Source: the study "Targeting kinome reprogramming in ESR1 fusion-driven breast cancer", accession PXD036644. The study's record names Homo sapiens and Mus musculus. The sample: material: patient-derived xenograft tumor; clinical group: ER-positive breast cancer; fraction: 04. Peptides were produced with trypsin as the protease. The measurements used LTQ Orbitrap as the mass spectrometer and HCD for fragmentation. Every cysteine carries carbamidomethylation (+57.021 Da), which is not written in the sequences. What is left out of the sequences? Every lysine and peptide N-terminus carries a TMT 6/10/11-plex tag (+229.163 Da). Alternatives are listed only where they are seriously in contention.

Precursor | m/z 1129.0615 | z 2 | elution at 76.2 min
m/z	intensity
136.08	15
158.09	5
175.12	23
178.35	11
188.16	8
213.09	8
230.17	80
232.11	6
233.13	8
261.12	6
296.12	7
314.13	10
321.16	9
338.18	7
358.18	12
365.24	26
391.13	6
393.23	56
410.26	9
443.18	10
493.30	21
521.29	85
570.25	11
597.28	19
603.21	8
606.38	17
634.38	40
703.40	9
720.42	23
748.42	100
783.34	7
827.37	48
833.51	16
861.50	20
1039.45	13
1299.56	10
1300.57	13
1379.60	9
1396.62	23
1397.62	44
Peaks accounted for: 175.12 y1; 338.18 y2; 597.28 y4; 827.37 y6; 1039.45 y8; 1299.56 y10; 1396.62 y11; 393.23 b1; 521.29 b2; 634.38 b3; 748.42 b4; 861.50 b5; 158.09 y1-NH3; 321.16 y2-NH3; 1379.60 y11-NH3; 365.24 a1; 493.30 a2; 606.38 a3; 720.42 a4; 833.51 a5; 213.09 internal-PD; 233.13 internal-PY-CO; 261.12 internal-PY; 296.12 internal-PDT-H2O; 314.13 internal-PDT; 358.18 internal-PPY; 391.13 internal-TEC; 443.18 internal-PDTE; 570.25 internal-PPYPD; 603.21 internal-PDTEC; 136.08 immonium Y; 230.17 intact tag; 1300.57 y10 13C
Top candidate: YQLNLPPYPDTECVYR
Certainty: secure
Formula: C100[13C]4H154N23[15N]O30S
Theoretical neutral mass: 2256.1088 Da
Error: -0.2 ppm
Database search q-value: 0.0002
Organism: Homo sapiens
Measured neutral mass: 2256.108 Da
Residues the ladder does not order: P7-Y8, P9-D10, T11-E12, C13-V14